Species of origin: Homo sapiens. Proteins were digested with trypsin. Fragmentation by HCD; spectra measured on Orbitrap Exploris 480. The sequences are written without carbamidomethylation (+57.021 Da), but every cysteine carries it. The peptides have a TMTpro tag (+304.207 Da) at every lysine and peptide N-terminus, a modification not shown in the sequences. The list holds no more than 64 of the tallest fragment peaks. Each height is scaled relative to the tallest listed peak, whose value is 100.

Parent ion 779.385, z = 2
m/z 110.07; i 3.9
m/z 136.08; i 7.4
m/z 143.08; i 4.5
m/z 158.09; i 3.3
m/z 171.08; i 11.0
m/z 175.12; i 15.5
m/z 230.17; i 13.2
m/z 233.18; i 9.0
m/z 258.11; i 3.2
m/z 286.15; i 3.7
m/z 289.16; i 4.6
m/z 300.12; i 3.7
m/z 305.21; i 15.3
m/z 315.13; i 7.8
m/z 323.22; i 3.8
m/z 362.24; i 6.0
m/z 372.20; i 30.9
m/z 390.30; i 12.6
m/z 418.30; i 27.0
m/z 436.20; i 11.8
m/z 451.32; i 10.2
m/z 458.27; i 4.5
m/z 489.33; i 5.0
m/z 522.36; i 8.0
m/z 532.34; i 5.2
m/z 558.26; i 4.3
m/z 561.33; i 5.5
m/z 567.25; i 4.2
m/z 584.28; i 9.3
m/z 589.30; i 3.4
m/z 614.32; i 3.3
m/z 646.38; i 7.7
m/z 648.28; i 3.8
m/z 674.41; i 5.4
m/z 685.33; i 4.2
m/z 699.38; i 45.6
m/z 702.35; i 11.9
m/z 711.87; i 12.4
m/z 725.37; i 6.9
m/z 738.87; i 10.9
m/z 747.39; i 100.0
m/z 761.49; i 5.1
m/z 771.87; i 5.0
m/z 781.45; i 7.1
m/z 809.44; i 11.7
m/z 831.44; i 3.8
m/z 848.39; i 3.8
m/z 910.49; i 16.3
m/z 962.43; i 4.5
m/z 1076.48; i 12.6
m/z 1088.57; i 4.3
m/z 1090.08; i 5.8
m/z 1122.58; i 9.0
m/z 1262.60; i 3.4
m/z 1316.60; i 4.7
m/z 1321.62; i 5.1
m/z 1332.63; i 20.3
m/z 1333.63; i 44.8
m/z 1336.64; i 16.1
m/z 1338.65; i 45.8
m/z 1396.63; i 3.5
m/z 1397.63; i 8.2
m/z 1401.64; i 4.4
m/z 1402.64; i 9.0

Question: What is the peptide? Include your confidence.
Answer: INNYTPDM(+15.99)NR
Probability correct: 0.99

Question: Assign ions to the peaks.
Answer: 175.12 (y1), 289.16 (y2), 436.20 (y3), 648.28 (y5), 418.30 (b1), 532.34 (b2), 646.38 (b3), 809.44 (b4), 910.49 (b5), 1122.58 (b7), 158.09 (y1-NH3), 372.20 (y3-CH4SO), 584.28 (y5-CH4SO), 685.33 (y6-CH4SO), 848.39 (y7-CH4SO), 962.43 (y8-CH4SO), 1076.48 (y9-CH4SO), 390.30 (a1), 781.45 (a4), 747.39 (precursor-CH4SO++), 136.08 (Imm-Y), 305.21 (tag ion)

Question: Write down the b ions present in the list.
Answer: b1, b2, b3, b4, b5 and b7.

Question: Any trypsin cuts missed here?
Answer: No site was missed.

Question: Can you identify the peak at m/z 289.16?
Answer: m/z 289.16 is due to y2, that is, the last 2 residues (NR), charge 1+.

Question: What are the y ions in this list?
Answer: y1, y2, y3 and y5.